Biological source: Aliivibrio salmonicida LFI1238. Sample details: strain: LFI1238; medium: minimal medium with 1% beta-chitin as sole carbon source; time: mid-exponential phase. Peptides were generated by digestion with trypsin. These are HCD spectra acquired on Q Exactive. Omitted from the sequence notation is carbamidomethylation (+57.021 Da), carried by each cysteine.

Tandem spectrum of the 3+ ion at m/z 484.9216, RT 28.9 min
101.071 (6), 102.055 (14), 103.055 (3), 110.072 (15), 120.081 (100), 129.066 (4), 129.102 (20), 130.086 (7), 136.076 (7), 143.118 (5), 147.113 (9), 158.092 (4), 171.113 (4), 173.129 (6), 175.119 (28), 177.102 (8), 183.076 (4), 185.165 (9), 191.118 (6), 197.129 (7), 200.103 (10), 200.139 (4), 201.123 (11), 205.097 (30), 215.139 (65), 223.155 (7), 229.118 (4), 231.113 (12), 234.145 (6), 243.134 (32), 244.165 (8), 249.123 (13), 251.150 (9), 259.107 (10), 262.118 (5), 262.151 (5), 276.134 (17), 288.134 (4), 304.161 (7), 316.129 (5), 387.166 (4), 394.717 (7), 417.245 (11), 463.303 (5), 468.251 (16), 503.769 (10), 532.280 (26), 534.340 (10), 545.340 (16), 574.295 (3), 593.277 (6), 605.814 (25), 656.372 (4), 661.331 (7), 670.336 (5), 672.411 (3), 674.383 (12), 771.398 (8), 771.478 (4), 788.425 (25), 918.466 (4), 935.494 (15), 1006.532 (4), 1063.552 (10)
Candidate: IEFGAFNEKLER
Posterior probability: 99%
Elemental formula: C66H101N17O20 | Calculated mass: 1451.7409 Da | Intensity explained: 68% | Backbone bonds with an ion: 11 of 11 | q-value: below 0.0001 | Observed mass: 1451.743 Da
Peak labels: 175.119 = y1; 304.161 = y2; 417.245 = y3; 545.340 = y4; 674.383 = y5; 788.425 = y6; 394.717 = y6++; 935.494 = y7; 468.251 = y7++; 1006.532 = y8; 503.769 = y8++; 1063.552 = y9; 532.280 = y9++; 605.814 = y10++; 670.336 = y11++; 243.134 = b2; 158.092 = y1-NH3; 656.372 = y5-H2O; 771.398 = y6-NH3; 918.466 = y7-NH3; 661.331 = y11-H2O++; 215.139 = a2; 101.071 = int(GA-CO); 129.066 = int(GA); 177.102 = int(FG-CO); 205.097 = int(FG); 262.118 = int(FN); 276.134 = int(FGA); 102.055 = imm E; 120.081 = imm F